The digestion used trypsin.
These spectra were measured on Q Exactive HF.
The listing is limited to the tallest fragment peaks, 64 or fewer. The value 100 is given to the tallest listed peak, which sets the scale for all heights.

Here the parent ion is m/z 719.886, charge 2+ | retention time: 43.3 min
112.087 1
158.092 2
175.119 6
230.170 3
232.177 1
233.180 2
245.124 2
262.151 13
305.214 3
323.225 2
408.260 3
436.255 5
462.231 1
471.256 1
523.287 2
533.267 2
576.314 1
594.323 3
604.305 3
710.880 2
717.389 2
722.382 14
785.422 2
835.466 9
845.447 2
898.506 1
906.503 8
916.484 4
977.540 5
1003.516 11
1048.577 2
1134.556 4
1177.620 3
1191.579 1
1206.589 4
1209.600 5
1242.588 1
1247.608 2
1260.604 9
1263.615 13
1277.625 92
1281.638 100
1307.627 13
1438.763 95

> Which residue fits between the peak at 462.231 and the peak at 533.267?
Between the peaks lies a gap of 71.036, matching alanine (A), for which the residue mass is 71.037.

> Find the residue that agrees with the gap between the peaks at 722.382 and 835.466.
gap=113.084; residue=leucine or isoleucine (L/I); residue mass=113.084

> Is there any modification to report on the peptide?
Yes, the peptide has a TMTpro tag on the N-terminus.

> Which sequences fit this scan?
(tmtpro)-MSAQLAAAESR
Certainty: firm, 99%
Close rivals: none found

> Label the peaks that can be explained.
* 112.087 = imm(R-NH3)
* 158.092 = y1-NH3+
* 175.119 = y1+
* 245.124 = y2-NH3+
* 262.151 = y2+
* 305.214 = whole tag
* 408.260 = a1+
* 436.255 = b1+
* 462.231 = y4+
* 523.287 = b2+
* 533.267 = y5+
* 576.314 = b3-H2O+
* 594.323 = b3+
* 604.305 = y6+
* 710.880 = p-H2O++
* 717.389 = y7+
* 722.382 = b4+
* 835.466 = b5+
* 845.447 = y8+
* 906.503 = b6+
* 916.484 = y9+
* 977.540 = b7+
* 1003.516 = y10+
* 1048.577 = b8+
* 1177.620 = b9+
* 1438.763 = p+

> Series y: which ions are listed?
y1, y2, y4, y5, y6, y7, y8, y9 and y10.